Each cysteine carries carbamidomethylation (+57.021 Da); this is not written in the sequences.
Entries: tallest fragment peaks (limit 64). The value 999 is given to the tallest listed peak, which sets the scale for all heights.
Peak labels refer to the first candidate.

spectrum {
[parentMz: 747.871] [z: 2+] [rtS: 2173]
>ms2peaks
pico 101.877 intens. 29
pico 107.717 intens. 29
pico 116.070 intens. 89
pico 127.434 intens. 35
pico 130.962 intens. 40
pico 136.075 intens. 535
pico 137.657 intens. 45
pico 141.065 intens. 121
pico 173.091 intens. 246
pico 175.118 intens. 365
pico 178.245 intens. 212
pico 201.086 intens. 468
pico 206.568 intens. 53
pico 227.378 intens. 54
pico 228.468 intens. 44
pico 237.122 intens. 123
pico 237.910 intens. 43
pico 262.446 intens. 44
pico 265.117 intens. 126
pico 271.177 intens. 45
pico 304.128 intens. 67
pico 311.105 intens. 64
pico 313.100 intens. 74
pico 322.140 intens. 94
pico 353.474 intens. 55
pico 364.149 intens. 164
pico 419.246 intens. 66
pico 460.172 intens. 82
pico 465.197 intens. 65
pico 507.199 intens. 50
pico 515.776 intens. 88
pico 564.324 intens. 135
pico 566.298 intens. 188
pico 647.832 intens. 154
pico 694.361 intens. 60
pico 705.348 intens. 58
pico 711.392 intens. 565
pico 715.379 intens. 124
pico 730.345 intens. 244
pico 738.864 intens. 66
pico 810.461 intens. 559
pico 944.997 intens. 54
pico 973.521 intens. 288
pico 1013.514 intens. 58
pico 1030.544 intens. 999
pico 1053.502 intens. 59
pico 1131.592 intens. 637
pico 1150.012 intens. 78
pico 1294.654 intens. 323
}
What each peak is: y1 +R = 175.12; y4 +FNK = 564.32; y5 +F = 711.39; y6 +V = 810.46; y7 +Y = 973.52; y8 +G = 1030.54; y8^2+ = 515.78; y9 +T = 1131.59; y9^2+ = 566.30; y10 +Y = 1294.65; y10^2+ = 647.83; b2 +GE[+14.0157] = 201.09; b3 +Y = 364.15; b4 +T = 465.20; y5-NH3 = 694.36; y8-NH3 = 1013.51; a2 = 173.09; precursor-H2O^2+ = 738.86; int(YT-CO) = 237.12; int(YT) = 265.12; int(YTG-H2O) = 304.13; int(YTG) = 322.14; immonium Y = 136.08
Proposed sequence: GE[+14.0157]YTGYVFFNKR
Assignment confidence: 0.90
Mods: methylation on E2 | Molecular formula: C71H99N17O19 | Calculated mass: 1493.7303 Da | Bonds covered: 8 of 11 | Observed mass: 1493.727 Da

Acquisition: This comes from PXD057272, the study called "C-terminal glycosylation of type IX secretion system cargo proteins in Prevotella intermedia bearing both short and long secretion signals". The sample originates from Prevotella intermedia ATCC 25611 = DSM 20706. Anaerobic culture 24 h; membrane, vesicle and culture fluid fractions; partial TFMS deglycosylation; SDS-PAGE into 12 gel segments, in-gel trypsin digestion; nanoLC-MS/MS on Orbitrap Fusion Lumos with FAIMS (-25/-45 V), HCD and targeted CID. The sample: strain: ATCC 25611; medium: brain-heart infusion and tryptic soy broth with hemin, vitamin K and cysteine; time: 24 h growth. For digestion, trypsin was used. Tandem mass spectra were obtained on Orbitrap Fusion Lumos by means of HCD fragmentation.